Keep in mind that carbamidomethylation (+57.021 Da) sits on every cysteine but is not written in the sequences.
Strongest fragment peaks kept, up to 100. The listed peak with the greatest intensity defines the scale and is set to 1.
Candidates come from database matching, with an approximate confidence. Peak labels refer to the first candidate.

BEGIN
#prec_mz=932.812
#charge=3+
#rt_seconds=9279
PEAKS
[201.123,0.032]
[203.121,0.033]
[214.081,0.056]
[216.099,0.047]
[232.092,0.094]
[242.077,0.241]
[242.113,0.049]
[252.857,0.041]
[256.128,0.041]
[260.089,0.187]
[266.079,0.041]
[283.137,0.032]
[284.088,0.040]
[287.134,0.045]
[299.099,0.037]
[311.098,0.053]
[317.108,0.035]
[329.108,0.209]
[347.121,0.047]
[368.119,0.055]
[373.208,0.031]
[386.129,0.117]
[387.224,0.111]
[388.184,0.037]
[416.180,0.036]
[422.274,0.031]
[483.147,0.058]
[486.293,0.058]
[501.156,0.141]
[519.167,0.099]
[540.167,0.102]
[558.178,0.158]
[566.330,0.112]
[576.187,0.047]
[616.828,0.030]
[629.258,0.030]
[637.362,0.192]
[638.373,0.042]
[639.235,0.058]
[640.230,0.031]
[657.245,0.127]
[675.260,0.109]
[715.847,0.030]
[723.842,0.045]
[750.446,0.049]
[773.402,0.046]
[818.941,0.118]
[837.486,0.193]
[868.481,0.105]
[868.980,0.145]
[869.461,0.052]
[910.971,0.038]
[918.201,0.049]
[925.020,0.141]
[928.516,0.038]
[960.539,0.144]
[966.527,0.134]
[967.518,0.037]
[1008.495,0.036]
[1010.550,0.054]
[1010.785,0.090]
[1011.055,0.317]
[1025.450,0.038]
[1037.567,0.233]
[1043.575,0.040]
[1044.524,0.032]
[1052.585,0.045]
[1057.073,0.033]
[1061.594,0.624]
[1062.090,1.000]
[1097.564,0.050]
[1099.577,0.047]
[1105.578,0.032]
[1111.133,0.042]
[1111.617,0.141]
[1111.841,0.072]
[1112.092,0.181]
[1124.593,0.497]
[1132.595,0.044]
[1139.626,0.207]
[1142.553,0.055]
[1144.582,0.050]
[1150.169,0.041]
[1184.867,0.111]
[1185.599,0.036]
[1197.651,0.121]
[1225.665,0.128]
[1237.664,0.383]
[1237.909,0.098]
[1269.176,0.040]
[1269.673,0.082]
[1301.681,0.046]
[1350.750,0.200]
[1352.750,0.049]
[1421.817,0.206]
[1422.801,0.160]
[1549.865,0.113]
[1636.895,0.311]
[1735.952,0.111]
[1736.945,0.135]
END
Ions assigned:
ion	m/z
y3	422.274
y5	566.330
y6	637.362
y7	750.446
y8	837.486
y9	966.527
y10	1037.567
y11	1124.593
y12	1237.664
y13	1350.750
y14	1421.817
y15	1549.865
y16	1636.895
y16^2+	818.941
y17	1735.952
y17^2+	868.481
y18^2+	925.020
y19^2+	960.539
y20^2+	1011.055
y21^2+	1061.594
y22^2+	1111.133
y23^2+	1139.626
y25^2+	1225.665
y26^2+	1269.176
b3	260.089
b4	347.121
b6	519.167
b7	576.187
b8	675.260
y21-H2O^2+	1052.585
b3-H2O	242.077
b4-H2O	329.108
b5-H2O	386.129
b6-H2O	501.156
b7-H2O	558.178
b8-H2O	657.245
b13-H2O	1142.553
a3	232.092
int. VT	201.123
int. SQ	216.099
int. SQA	287.134
int. SGDG	317.108
int. VTTA	373.208
int. TTAL	387.224
y17^2+ isotope	868.980
y21^2+ isotope	1062.090
y26^2+ isotope	1269.673
y17 isotope	1736.945
Proposed sequence: DGSSGDGVTTALVSQALLSAESIAGSFKK (0.99)
Elemental formula: C119H198N32O45
Monoisotopic mass: 2795.4189 Da
Bonds covered: 22 of 28
Protein: Transcobalamin-like C-terminal domain-containing protein (NEMVEDRAFT_v1g241193, A7RWL1)
Precursor neutral mass: 2795.414 Da
Residues the ladder does not order: D1-S3, G5-D6, G25-S26, F27-K29

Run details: Sample source (organism): Nematostella vectensis. Digestion of the proteins employed trypsin. Run on Q Exactive, fragmented with HCD.